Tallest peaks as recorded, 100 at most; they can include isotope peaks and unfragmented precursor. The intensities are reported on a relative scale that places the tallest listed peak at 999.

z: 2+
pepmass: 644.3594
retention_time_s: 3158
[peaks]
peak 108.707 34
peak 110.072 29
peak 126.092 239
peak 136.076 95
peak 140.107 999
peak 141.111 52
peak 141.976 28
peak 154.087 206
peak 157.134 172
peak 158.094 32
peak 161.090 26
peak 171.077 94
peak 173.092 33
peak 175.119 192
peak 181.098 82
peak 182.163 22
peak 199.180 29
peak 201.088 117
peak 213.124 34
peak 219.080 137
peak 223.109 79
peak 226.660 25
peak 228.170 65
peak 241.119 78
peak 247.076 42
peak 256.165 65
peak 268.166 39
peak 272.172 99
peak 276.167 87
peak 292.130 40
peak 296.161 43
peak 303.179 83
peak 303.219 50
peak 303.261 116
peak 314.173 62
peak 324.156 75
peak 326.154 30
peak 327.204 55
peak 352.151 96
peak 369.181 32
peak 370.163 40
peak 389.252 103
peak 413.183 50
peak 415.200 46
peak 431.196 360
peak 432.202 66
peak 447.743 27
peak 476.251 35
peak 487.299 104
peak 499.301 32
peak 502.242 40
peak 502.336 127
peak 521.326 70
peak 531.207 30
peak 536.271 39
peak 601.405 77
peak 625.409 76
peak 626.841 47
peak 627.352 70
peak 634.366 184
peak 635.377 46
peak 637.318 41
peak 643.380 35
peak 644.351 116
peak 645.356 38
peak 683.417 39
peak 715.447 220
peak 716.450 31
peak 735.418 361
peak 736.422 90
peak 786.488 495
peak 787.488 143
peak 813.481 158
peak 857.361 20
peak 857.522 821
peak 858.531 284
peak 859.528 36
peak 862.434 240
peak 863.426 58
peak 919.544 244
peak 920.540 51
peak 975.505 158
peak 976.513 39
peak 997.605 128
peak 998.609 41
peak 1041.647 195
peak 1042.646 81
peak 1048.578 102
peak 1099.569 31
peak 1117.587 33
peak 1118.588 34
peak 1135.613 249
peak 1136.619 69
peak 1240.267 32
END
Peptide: DMK(+56.03)AANVLITR [90%]
PTMs: propionylation on K3
Calculated mass: 1286.7017 Da
Bonds covered: 9 of 10
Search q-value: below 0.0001
Organism: Homo sapiens
Observed mass: 1286.704 Da
Peak identities: 857.522 -> y8; 786.488 -> y7; 431.196 -> b3; 858.531 -> y8 isotope; 715.447 -> y6; 1041.647 -> y9; 175.119 -> y1; 787.488 -> y7 isotope; 219.080 -> a2; 502.336 -> y4; 389.252 -> y3; 276.167 -> y2; 1042.646 -> y9 isotope; 601.405 -> y5; 521.326 -> y9^2; 432.202 -> b3 isotope; 327.204 -> int(K(+56.03)AA); 413.183 -> b3-H2O; 247.076 -> b2; 859.528 -> y8 2nd isotope; 158.094 -> y1-NH3; 716.450 -> y6 isotope

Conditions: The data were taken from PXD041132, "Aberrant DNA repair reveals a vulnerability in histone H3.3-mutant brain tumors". The sample was obtained from Homo sapiens. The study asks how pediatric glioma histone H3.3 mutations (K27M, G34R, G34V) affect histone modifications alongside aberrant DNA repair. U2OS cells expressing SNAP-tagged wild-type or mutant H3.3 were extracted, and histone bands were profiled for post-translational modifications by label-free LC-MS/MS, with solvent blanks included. The protease used was trypsin. Mass spectrometer: Q Exactive HF. Fragmentation method: HCD.